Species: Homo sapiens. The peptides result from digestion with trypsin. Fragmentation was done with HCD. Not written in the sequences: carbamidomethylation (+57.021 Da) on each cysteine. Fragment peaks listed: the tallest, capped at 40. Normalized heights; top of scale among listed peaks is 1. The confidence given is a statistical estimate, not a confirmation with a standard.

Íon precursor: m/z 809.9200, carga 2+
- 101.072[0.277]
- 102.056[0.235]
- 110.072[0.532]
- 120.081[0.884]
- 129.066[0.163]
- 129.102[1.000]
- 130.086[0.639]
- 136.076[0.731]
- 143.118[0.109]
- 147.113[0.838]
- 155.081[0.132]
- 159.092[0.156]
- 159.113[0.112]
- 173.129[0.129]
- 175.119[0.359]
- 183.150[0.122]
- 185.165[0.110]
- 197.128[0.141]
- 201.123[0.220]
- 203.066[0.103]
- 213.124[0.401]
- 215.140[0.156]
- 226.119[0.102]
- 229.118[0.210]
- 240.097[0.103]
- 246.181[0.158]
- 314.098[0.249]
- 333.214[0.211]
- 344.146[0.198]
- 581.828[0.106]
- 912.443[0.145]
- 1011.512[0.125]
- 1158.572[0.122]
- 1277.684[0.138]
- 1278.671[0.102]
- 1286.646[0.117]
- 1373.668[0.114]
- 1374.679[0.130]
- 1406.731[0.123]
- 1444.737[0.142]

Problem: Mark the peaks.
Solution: 147.113 [y1], 246.181 [y2], 333.214 [y3], 581.828 [y10++], 1277.684 [y11], 1406.731 [y12], 213.124 [b2], 912.443 [b8], 1011.512 [b9], 1158.572 [b10], 1286.646 [b11], 1373.668 [b12], 129.102 [y1-H2O], 130.086 [y1-NH3], 201.123 [internal VE-CO], 229.118 [internal VE], 344.146 [internal VED], 101.072 [imm Q], 102.056 [imm E], 120.081 [imm F], 1374.679 [b12 13C]

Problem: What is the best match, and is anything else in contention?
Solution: (+42.01)-AVEDEGLRVFQSVK - 90%